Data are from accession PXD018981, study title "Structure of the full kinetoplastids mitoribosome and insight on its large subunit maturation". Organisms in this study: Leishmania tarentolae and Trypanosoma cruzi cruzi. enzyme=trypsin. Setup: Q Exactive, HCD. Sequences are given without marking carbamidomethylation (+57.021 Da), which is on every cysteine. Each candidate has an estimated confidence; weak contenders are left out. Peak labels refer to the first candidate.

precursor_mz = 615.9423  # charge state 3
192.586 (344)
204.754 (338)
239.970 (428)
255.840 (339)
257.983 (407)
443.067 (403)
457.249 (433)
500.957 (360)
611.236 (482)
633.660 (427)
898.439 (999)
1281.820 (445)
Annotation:
898.439,y9
457.249,y4
Best candidate: EAHSEEGAHPGATDGQPR, probability 60%